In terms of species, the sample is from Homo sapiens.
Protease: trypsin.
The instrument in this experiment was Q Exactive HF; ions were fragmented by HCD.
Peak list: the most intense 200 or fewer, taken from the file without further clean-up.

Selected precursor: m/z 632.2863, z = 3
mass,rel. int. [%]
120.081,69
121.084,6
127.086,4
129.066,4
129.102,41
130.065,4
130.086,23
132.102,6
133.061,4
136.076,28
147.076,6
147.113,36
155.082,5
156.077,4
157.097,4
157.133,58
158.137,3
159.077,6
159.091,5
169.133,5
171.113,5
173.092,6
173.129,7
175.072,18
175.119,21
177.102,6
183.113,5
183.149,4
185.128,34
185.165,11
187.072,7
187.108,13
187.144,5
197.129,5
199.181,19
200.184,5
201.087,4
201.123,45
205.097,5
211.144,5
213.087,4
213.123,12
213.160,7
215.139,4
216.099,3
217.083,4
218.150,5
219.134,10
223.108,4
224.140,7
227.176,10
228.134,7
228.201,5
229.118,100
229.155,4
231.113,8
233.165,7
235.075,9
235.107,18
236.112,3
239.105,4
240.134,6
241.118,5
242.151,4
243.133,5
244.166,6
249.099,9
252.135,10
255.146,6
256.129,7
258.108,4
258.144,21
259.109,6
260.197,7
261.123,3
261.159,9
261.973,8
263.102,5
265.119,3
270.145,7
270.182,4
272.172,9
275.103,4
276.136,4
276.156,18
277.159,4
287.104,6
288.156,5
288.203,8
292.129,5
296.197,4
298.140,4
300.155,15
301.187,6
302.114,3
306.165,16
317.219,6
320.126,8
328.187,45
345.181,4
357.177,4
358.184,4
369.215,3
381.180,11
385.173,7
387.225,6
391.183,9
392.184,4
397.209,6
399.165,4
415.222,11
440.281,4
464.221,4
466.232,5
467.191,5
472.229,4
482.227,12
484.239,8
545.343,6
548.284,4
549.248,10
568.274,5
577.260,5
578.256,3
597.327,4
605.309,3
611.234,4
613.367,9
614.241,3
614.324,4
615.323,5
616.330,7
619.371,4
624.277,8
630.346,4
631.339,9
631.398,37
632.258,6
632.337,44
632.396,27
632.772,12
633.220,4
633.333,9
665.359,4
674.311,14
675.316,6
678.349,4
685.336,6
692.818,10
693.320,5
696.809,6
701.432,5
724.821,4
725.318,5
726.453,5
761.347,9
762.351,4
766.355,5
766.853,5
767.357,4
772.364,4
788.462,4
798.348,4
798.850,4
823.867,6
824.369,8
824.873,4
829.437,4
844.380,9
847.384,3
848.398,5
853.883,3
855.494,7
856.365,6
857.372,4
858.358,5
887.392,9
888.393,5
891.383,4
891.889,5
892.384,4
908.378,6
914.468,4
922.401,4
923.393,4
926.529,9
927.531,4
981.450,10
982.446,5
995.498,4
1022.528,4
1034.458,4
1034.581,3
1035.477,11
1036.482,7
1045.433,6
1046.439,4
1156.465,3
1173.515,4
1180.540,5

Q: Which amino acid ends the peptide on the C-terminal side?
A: Lysine, symbol K.

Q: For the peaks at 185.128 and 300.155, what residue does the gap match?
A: Delta = 115.027; match: aspartate (D) (residue mass 115.027).

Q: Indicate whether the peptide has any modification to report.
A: Yep: oxidation on M10.

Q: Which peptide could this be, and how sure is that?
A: LADFGFAQHM[Oxidation]SPWDEK
How sure: 99%
Alternative assignments: n/a

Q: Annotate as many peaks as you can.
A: imm. F (120.08) | imm. F iso1 (121.08) | y1-H2O (129.10) | y2-NH3++ (130.07) | y1-NH3 (130.09) | y1 (147.11) | a2 (157.13) | a2 iso1 (158.14) | imm. W (159.09) | b2 (185.13) | y2-H2O (258.14) | internal GFA (276.14) | y2 (276.16) | y2 iso1 (277.16) | b3 (300.16) | internal DFG (320.13) | y6++ (381.18) | y3 (391.18) | y3 iso1 (392.18) | internal PWD (399.17) | internal DFGF (467.19) | y4 (577.26) | y5 (674.31) | y5 iso1 (675.32) | y12-CH4SO++ (692.82) | y12-CH4SO++ iso1 (693.32) | y12++ (724.82) | y12++ iso1 (725.32) | y6 (761.35) | y6 iso1 (762.35) | y13-CH4SO++ (766.36) | y13-CH4SO++ iso1 (766.85) | y13-CH4SO++ iso2 (767.36) | y13++ (798.35) | y13++ iso1 (798.85) | y7-CH4SO (844.38) | y15++ (891.38) | y15++ iso1 (891.89) | y15++ iso2 (892.38) | y7 (908.38) | y8 (1045.43) | y8 iso1 (1046.44) | y9-NH3 (1156.47) | y10-CH4SO (1180.54)

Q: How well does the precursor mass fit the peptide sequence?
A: The computed m/z is 632.2858; the error is therefore +0.8 ppm.